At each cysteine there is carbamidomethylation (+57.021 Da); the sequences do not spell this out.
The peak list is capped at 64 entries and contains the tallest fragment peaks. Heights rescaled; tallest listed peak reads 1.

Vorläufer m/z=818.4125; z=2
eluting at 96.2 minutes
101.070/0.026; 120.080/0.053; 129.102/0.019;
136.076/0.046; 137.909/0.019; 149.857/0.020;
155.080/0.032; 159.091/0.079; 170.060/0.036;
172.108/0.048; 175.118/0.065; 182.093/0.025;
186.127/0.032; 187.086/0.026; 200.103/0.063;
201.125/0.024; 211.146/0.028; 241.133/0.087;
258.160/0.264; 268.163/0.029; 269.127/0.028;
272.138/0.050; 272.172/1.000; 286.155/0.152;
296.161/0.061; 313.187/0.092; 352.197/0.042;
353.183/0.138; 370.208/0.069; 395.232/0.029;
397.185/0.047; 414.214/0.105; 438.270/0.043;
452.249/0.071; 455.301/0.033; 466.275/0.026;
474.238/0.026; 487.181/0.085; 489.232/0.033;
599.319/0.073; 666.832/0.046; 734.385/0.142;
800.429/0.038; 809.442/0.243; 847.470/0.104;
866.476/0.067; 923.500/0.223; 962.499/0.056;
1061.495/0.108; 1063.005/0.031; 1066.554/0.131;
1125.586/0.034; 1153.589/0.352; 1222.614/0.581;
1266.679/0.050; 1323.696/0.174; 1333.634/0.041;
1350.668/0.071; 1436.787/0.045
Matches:
1) WVQPYDIFLSDPR (confidence 0.99)
Chemical formula: C78H110N18O21; Explained intensity: 51%; Species: Pisum sativum; Observed mass: 1634.810 Da; Order not shown by the fragments: W1-V2, P4-Y5, F8-L9, S10-D11
Annotated peaks: y2 272.172; y10 1222.614; a2 258.160; b2 286.155; y6 734.385; b3 414.214; y7 847.470; imm(W) 159.091; y11 1350.668; y1 175.118; y8 962.499; imm(F) 120.080; b3-NH3 397.185; imm(Y) 136.076; y11-H2O²⁺ 666.832; y11-NH3 1333.634; int PYDI 489.232; imm(Q) 101.070; y4 474.238; int LS 201.125

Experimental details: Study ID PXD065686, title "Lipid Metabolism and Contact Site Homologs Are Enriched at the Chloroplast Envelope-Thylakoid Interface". The biological material was derived from Lathyrus oleraceus. Conditions of this sample: material: chloroplast membrane fraction; extract: sucrose gradient membrane fraction, in-gel tryptic digest. Proteins were proteolysed with trypsin. The spectra were recorded on Orbitrap Eclipse.